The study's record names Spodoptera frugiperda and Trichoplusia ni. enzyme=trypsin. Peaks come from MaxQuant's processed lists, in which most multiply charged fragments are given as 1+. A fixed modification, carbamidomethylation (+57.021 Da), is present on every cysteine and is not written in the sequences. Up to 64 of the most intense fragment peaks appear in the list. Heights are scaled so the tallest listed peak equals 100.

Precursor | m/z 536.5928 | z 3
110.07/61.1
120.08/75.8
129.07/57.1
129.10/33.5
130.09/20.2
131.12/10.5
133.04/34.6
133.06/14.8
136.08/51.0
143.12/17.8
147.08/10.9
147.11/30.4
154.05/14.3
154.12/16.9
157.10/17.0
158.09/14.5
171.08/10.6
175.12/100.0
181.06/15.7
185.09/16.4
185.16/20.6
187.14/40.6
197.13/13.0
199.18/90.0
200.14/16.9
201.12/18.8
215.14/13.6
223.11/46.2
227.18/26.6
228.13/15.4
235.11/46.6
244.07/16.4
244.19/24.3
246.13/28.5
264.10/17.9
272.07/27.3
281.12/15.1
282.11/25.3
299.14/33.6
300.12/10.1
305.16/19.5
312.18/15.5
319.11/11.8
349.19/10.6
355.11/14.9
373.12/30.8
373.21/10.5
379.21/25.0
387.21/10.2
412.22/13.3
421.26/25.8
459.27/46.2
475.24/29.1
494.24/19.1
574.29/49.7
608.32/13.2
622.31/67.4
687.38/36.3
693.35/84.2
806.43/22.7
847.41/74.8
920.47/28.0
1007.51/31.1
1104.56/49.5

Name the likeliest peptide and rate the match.
1. ECTLPSNLAFYHR, 99%

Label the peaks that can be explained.
110.07 imm(H)
120.08 imm(F)
133.04 imm(C(cam))
136.08 imm(Y)
158.09 y1-NH3
175.12 y1
272.07 b2-H2O
281.12 PSN-H2O internal
299.14 PSN internal
312.18 y2
373.12 b3-H2O
412.22 LPSN internal
475.24 y3
622.31 y4
693.35 y5
806.43 y6
920.47 y7
1007.51 y8
1104.56 y9

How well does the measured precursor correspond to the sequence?
The theoretical value, m/z 536.5927, yields a relative error of +0.2 ppm.

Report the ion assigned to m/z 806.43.
m/z 806.43 is due to y6, that is, the last 6 residues (LAFYHR), charge 1+.

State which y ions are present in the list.
y1, y2, y3, y4, y5, y6, y7, y8 and y9.